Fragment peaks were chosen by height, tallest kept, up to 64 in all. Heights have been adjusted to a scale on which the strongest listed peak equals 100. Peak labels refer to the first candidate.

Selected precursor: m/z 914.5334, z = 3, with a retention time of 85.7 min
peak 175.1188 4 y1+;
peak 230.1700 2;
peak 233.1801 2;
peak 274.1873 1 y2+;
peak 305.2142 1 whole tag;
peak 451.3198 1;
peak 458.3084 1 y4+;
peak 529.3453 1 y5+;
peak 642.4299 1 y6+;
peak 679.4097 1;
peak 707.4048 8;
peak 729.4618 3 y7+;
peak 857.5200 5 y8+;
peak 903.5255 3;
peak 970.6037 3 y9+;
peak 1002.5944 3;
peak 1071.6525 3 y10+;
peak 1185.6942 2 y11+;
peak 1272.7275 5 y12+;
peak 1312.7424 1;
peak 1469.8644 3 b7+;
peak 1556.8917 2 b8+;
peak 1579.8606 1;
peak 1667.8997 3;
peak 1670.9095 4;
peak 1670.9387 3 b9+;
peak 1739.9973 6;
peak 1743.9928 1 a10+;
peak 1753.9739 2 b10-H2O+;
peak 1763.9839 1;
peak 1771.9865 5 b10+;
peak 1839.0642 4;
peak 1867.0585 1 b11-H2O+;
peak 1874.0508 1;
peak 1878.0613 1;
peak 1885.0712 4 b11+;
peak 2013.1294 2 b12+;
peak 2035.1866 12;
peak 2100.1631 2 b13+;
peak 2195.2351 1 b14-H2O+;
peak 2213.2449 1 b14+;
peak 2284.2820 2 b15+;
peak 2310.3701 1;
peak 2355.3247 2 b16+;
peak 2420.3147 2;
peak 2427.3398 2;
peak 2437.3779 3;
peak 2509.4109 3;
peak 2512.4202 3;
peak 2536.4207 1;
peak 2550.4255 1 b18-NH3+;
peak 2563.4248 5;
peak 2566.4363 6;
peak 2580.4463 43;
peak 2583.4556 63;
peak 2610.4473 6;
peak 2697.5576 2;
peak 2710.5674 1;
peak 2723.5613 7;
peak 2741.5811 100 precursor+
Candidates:
1. [TMTpro]-Q[Ammonia-loss]YK[TMTpro]PVVYSNTIQSLAAIVR (confidence 0.70)
Precursor neutral mass: 2740.578 Da

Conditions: The specimen is from Rattus norvegicus. The sample: material: hippocampus; time: aged (70 weeks old at start); tmt mix: ethanol gavage and water gavage rats; fraction: 1. Proteins were proteolysed with trypsin. The mass spectrometer used for acquisition was Q Exactive HF.